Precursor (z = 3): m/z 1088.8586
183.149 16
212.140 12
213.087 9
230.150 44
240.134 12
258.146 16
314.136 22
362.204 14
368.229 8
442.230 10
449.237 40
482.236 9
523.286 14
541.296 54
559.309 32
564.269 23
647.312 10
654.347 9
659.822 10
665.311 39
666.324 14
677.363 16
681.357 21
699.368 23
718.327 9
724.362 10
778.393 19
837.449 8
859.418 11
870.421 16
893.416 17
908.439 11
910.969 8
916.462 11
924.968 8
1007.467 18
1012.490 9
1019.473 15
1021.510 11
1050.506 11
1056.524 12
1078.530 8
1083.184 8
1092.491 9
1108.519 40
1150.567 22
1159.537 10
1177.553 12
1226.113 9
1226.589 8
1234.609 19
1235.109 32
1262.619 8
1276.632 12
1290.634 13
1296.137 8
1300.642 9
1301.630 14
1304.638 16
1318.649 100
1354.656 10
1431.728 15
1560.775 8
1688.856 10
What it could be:
1. ETTKVGT[Phospho]PTDIHSEKELPITNDITDSSQK [98%]
PTMs: phosphorylation on T7 | Explained intensity: 70% | Bonds covered: 15 of 28 | From protein: Ankyrin-2 (Ank2, Q8C8R3) | Organism: Mus musculus | Measured neutral mass: 3263.554 Da
Ions assigned: y3 = 362.204, y4 = 449.237, y5 = 564.269, y6 = 665.311, y7 = 778.393, y8 = 893.416, y9 = 1007.467, y10 = 1108.519, y12 = 1318.649, y12^2 = 659.822, y13 = 1431.728, y14 = 1560.775, y15 = 1688.856, y18^2 = 1021.510, y22^2 = 1234.609, b5 = 559.309, b23^2 = 1300.642, y2-NH3 = 258.146, y6-H2O = 647.312, y12-NH3 = 1301.630, y22-NH3^2 = 1226.113, y24-H3PO4^2 = 1304.638, b2-H2O = 213.087, b3-H2O = 314.136, b4-H2O = 442.230, b5-H2O = 541.296, b7-H3PO4 = 699.368, b10-H3PO4 = 1012.490, b12-H3PO4 = 1262.619, b17-H3PO4^2 = 924.968, b21-H2O^2 = 1177.553, prec-NH3^3 = 1083.184, int TK-H2O = 212.140, int TK = 230.150, int HSEK = 482.236, int PITNDI = 654.347, y22^2 M+1 = 1235.109

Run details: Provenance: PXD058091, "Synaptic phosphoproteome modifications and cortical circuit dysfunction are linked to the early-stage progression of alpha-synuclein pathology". This sample is of Mus musculus origin. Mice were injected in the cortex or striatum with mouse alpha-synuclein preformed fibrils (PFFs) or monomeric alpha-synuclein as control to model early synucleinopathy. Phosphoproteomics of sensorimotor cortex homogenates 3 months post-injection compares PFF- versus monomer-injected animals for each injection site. Experimental condition: strain: C57; material: sensorimotor cortex homogenate; treatment: monomeric alpha-synuclein (control); time: 3 months post-injection; extract: phosphopeptide enrichment (PolyMAC). The proteins had been digested by trypsin. Instrument: Orbitrap Fusion Lumos (fragmentation by HCD).